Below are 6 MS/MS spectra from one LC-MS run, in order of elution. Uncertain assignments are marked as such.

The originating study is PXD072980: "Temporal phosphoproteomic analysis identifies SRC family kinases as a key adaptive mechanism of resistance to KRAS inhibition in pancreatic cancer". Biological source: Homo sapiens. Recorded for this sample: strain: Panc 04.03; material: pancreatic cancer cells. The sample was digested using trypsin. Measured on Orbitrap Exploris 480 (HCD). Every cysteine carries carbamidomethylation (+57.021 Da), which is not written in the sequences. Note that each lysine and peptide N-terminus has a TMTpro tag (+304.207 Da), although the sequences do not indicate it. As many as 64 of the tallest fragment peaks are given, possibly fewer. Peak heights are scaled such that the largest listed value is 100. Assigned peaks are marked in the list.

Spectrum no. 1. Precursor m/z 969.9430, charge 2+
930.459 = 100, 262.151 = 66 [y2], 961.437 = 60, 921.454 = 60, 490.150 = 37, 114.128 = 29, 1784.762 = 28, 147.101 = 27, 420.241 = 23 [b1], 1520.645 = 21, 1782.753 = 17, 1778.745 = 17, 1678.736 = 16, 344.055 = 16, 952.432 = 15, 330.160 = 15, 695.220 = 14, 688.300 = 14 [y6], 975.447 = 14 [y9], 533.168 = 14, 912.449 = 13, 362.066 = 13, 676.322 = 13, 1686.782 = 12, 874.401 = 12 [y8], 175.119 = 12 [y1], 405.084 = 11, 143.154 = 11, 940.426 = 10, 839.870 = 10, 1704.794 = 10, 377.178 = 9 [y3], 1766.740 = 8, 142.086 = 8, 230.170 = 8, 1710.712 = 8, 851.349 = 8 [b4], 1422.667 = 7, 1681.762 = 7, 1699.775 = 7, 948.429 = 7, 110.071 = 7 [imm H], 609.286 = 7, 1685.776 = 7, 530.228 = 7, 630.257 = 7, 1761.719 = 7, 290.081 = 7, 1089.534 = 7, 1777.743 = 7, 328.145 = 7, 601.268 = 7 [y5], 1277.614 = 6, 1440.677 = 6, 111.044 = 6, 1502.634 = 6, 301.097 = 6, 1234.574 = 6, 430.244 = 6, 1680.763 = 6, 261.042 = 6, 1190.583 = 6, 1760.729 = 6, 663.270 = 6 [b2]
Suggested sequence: DY[Phospho]STLTSVSSHDSR
Match probability: 99%
Calculated mass: 1937.8693 Da
Intensity explained: 18%
Cleavages seen: 10 of 13
Protein's organism: Homo sapiens

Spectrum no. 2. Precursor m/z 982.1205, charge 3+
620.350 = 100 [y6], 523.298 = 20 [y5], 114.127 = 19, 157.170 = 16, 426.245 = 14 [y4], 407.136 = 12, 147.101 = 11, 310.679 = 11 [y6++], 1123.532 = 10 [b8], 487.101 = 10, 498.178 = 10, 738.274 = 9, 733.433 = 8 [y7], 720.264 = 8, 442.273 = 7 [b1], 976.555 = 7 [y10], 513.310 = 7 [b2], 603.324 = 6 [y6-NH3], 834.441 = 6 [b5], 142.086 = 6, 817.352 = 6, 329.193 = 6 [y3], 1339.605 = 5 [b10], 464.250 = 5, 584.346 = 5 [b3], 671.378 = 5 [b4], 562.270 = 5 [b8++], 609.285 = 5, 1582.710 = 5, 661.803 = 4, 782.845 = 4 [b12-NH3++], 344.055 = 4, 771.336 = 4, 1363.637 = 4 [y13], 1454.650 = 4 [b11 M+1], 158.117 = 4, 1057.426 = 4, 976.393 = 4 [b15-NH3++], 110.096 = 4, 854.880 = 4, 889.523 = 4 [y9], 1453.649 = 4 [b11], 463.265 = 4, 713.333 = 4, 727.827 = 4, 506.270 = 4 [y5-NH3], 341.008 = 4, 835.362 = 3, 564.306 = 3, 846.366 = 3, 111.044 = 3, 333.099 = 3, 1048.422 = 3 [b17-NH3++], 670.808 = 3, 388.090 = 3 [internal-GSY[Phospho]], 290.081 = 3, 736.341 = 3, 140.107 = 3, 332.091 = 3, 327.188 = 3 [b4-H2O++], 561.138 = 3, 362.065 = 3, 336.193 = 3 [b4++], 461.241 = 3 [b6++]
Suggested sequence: HAASYSSDSENQGSY[Phospho]SGVIPPPPGR
Match probability: 95%
Next best: HAASYSSDSENQGS[Phospho]YSGVIPPPPGR [5%]
Localization is not certain.
Calculated mass: 2943.3361 Da
Intensity explained: 57%
Cleavages seen: 17 of 24
Protein's organism: Homo sapiens

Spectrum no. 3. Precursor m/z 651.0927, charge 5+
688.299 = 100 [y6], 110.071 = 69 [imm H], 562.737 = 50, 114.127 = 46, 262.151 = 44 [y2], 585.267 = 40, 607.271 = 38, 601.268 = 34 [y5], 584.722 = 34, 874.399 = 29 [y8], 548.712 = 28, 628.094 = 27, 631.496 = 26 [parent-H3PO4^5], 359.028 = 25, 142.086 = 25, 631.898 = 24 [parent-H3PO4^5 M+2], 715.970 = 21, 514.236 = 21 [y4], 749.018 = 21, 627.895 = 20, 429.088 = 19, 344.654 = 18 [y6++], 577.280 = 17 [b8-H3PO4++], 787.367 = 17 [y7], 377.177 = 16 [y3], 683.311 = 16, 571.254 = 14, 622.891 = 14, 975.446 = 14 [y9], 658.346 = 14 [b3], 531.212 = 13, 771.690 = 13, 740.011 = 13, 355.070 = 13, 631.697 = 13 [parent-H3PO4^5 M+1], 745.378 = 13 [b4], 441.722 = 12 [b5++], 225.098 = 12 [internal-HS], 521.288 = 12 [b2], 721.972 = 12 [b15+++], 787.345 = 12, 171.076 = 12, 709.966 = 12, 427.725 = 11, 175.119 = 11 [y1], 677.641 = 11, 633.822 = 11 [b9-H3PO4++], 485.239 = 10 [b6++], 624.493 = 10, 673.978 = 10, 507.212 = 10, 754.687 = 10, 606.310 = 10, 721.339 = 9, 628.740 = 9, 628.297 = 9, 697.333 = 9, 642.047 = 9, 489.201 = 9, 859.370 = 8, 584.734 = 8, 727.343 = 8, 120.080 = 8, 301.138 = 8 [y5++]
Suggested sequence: SEHSHSTT[Phospho]LPRDY[Phospho]STLTSVSSHDSR
Match probability: 35%
Next best: SEHSHST[Phospho]TLPRDY[Phospho]STLTSVSSHDSR [35%]; SEHSHS[Phospho]TTLPRDY[Phospho]STLTSVSSHDSR [5%]
Localization is not certain.

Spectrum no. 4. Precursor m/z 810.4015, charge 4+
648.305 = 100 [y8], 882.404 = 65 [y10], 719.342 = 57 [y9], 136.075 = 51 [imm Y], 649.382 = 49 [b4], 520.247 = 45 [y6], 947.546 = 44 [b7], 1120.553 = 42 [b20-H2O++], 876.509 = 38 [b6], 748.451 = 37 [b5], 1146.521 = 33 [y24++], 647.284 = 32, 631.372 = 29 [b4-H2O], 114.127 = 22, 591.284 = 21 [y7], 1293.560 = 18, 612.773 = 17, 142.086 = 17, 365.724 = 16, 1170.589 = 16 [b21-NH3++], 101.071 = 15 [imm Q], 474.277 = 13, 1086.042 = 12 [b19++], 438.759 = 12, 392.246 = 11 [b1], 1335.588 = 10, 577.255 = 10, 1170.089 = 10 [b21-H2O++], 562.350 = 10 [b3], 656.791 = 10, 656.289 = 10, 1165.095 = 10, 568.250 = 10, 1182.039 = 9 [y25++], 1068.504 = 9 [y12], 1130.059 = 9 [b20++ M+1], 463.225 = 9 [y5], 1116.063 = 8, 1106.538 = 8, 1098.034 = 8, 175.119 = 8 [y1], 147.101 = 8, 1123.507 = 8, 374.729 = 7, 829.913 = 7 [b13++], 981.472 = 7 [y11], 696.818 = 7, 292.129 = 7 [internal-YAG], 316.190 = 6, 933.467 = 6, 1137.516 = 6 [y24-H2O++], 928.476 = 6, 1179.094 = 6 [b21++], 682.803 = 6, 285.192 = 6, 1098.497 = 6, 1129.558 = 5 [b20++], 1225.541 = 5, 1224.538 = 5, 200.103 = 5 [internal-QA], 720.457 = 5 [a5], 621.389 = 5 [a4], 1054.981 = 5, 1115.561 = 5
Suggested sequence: SLGSVQAPSY[Phospho]GARPVSSAASVYAGAGGSGSR
Match probability: 98%
Calculated mass: 3237.5740 Da
Intensity explained: 71%
Cleavages seen: 16 of 30
Protein's organism: Homo sapiens

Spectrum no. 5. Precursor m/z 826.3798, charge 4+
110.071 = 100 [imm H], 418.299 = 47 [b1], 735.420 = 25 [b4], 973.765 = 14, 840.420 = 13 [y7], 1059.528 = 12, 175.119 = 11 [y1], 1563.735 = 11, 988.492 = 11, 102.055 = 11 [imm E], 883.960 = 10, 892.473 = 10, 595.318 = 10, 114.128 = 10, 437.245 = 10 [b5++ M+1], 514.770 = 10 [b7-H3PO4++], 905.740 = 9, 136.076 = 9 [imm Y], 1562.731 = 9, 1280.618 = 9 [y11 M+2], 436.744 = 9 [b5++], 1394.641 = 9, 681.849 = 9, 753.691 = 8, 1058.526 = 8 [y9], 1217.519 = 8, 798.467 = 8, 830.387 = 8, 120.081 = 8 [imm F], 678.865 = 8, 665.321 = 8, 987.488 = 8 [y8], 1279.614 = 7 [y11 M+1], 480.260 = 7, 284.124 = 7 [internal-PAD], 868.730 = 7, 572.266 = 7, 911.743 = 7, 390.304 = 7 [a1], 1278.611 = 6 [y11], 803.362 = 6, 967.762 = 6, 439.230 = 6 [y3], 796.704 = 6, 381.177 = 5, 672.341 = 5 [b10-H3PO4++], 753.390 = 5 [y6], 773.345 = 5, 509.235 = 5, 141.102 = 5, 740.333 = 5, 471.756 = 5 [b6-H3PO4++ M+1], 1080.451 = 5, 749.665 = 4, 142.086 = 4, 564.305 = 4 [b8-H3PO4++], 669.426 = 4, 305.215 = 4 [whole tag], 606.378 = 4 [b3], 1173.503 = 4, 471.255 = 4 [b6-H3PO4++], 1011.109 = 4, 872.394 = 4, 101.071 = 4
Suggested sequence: LSTEHS[Phospho]SVSEYHPADGYAFSSNIYTR
Match probability: 60%
Next best: LSTEHSS[Phospho]VSEYHPADGYAFSSNIYTR [35%]
Localization is not certain.
Protein's organism: Homo sapiens

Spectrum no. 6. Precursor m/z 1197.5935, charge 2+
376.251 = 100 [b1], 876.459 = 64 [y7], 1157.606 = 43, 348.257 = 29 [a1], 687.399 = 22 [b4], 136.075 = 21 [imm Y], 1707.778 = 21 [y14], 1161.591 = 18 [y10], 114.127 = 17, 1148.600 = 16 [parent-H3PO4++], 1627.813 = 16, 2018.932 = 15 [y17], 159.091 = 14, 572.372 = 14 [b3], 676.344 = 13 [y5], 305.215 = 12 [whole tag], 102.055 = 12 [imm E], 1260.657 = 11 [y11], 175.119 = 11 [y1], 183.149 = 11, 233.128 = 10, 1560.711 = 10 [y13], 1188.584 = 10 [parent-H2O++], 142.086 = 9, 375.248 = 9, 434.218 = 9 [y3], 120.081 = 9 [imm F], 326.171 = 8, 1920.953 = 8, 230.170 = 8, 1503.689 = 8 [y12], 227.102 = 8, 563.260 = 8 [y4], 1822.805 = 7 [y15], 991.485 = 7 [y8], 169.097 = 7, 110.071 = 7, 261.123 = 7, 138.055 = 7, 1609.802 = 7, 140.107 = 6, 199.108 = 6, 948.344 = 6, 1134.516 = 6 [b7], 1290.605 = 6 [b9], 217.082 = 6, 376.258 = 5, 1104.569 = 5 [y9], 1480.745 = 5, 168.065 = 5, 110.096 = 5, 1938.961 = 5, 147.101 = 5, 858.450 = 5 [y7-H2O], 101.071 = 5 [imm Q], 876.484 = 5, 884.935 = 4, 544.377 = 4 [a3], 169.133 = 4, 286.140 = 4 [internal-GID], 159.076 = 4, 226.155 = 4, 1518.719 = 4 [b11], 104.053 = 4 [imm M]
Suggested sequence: APVDFGY[Phospho]VGIDSILEQMR
Match probability: 99%
Calculated mass: 2393.1663 Da
Intensity explained: 64%
Cleavages seen: 14 of 17
Protein's organism: Homo sapiens